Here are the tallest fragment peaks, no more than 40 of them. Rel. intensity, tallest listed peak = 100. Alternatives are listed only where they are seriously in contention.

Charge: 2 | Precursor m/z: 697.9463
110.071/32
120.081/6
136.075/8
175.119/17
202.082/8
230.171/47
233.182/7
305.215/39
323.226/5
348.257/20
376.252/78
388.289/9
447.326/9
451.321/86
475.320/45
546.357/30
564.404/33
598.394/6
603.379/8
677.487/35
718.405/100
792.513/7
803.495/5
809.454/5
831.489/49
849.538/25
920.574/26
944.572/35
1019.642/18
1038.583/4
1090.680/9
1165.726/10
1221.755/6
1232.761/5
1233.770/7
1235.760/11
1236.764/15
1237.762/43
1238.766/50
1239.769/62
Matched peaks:
m/z 451.321: y1 +K[+304.2071]
m/z 564.404: y2 +I
m/z 677.487: y3 +I
m/z 792.513: y4 +D
m/z 849.538: y5 +G
m/z 920.574: y6 +A
m/z 1019.642: y7 +V
m/z 376.252: b1 +[+304.2071]-A
m/z 475.320: b2 +V
m/z 546.357: b3 +A
m/z 603.379: b4 +G
m/z 718.405: b5 +D
m/z 831.489: b6 +I
m/z 944.572: b7 +I
m/z 348.257: a1
m/z 447.326: a2
m/z 803.495: a6
m/z 305.215: whole tag
Possible sequences:
1. [+304.2071]-AVAGDIIK[+304.2071]: 99%
Theoretical neutral mass: 1393.8790 Da
Explained intensity: 63%
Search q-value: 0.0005
Protein match: RPA-related protein RADX (RADX, Q6NSI4)
Species: Homo sapiens
Neutral mass: 1393.878 Da
Order not fixed by the main ion series: none

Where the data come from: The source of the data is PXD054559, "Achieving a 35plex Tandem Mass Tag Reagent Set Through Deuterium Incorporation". Sample: Homo sapiens. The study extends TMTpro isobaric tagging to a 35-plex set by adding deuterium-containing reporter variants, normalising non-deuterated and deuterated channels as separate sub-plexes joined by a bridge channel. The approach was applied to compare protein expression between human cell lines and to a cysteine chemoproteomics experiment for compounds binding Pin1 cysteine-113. The sample: material: cells. Digestion was done with trypsin. Method used for fragmentation: HCD.